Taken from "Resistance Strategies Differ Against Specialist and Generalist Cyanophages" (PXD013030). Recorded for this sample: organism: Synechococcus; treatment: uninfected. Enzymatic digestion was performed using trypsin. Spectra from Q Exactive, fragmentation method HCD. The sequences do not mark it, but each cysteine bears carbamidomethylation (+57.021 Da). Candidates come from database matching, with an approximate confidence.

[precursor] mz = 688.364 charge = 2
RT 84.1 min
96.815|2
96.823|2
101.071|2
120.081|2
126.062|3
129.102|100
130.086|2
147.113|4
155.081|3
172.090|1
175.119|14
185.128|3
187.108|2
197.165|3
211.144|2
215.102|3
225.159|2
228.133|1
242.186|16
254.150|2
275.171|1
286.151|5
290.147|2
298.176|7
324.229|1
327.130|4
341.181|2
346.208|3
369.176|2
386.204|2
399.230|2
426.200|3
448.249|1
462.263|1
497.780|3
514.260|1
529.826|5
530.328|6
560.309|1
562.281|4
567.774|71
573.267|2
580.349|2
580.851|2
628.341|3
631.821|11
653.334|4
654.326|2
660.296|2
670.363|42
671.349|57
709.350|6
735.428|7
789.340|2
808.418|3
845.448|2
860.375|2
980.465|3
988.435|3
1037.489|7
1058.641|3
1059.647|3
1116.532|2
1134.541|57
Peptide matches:
- IKPGGDVFSEAQK (0.99)
Explained intensity: 58% | Backbone bonds with an ion: 10 of 12 | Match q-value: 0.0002 | Order not shown by the fragments: G5-D6, S9-E10
Ions assigned:
y(1)-H2O 129.102
y(11) 2+ 567.774
y(11) 1134.541
b(2) 242.186
y(12) 2+ 631.821
y(10) 1037.489
y(6) 709.350
internal PGGD 327.130
y(1) 147.113
y(5) 562.281
y(7) 808.418
y(9) 980.465
internal PGGDV 426.200
y(3) 346.208
b(2)-NH3 225.159
imm F 120.081
y(11)-H2O 1116.532
internal PGGDVF 573.267
y(1)-NH3 130.086
imm Q 101.071
y(2) 275.171